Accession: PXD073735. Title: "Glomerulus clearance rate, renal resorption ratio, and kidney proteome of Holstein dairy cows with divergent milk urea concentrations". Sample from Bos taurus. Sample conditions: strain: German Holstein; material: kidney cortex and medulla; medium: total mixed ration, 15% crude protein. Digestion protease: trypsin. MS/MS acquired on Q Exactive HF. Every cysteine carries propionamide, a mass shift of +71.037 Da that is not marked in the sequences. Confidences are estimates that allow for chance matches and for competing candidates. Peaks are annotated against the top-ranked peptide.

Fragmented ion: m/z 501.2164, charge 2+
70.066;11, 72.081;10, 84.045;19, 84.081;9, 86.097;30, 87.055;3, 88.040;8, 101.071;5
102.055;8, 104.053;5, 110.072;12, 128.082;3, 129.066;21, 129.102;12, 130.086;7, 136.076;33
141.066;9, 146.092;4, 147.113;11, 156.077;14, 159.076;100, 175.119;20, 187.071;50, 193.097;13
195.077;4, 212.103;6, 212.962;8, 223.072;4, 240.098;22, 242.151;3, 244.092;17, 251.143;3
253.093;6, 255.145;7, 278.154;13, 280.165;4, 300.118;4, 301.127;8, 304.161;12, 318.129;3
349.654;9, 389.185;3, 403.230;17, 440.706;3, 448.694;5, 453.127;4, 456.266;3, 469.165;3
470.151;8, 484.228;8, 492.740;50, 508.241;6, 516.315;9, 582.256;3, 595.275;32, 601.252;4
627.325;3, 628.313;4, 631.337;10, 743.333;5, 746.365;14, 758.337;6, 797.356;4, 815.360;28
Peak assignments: y1 +K 147.11, y2 +M 278.15, y4 +TE 508.24, y5 +S 595.28, y6 +Y 758.34, y7 +G 815.36, b2 +DA 187.07, b3 +G 244.09, y1-H2O 129.10, y1-NH3 130.09, y3-H2O 389.19, y7-H2O 797.36, a1 88.04, a2 159.08, int(AG-CO) 101.07, int(AG) 129.07, int(STE-H2O) 300.12, int(STE) 318.13, Imm-E-H2O 84.05, Imm-K-NH3 84.08, Imm-E 102.06, Imm-M 104.05, Imm-Y 136.08
Hits:
1) DAGYSTEMK (almost certain, 99%)
Mods: none; Elemental formula: C41H64N10O17S; Calculated monoisotopic mass: 1000.4172 Da; Error: +1.1 ppm; Share of listed intensity explained: 52%; Cleavages seen: 6 of 8; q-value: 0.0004; Protein match: Mitochondrial enolase superfamily member 1 (ENOSF1, Q2KIA9); Residues: 411-419; Species: Bos taurus; Stretches of unproven order: D1-A2, T6-E7